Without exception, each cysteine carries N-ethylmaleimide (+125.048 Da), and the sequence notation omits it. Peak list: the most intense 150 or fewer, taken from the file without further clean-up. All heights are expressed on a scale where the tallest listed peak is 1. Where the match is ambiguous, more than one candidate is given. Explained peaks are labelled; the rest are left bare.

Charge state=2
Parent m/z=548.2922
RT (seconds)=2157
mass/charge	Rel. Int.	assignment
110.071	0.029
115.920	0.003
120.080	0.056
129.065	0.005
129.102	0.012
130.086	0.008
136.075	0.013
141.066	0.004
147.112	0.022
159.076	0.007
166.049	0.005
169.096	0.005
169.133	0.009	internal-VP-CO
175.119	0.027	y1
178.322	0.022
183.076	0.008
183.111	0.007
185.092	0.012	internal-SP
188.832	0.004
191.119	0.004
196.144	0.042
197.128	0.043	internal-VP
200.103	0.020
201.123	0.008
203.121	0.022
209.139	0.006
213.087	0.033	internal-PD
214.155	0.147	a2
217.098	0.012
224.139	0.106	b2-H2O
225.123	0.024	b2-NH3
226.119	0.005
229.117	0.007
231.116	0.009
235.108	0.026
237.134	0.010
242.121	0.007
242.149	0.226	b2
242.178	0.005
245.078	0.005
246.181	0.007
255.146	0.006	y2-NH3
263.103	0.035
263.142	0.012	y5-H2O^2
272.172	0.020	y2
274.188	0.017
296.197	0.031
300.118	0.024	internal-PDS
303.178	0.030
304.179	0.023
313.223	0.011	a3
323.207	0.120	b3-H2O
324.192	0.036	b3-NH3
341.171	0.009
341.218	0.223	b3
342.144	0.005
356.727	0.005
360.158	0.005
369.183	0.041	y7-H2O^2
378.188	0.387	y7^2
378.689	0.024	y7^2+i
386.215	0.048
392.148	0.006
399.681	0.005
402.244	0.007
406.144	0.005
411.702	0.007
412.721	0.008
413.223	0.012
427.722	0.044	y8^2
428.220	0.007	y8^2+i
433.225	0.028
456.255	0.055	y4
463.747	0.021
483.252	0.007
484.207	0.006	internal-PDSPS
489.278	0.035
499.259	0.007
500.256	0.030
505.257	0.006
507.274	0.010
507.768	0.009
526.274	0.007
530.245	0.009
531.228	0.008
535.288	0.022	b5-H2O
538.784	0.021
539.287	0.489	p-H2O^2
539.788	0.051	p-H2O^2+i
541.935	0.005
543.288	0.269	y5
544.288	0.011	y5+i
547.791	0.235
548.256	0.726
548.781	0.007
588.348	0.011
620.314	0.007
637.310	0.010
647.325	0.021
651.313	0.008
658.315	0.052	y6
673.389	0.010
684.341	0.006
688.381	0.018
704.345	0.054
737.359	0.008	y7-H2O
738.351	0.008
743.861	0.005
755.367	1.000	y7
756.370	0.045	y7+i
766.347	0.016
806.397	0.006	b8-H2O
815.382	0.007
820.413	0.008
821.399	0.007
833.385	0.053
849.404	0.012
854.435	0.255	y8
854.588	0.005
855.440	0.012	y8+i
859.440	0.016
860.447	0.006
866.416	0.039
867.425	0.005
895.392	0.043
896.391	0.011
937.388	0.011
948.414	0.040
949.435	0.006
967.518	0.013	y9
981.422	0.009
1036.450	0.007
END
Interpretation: QLVPDSPSPR
Confidence: confident
Modifications: none
Calculated monoisotopic mass: 1094.5720 Da
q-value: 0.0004
Observed mass: 1094.570 Da
Order not shown by the fragments: P7-S8
Likely co-fragmented peptide: FDEGFNPNR [z=2] - 263.103 is b2, 386.215 is y3, 500.256 is y4, 647.325 is y5, 704.345 is y6, 833.385 is y7, 948.414 is y8

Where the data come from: Species in the dataset: Yarrowia lipolytica and Rhodotorula toruloides. Sample details: strain: IFO0880; material: cells; method: label-free data-dependent acquisition, Orbitrap Fusion Lumos. The peptides come from proteins digested with trypsin. Fragmentation method: HCD.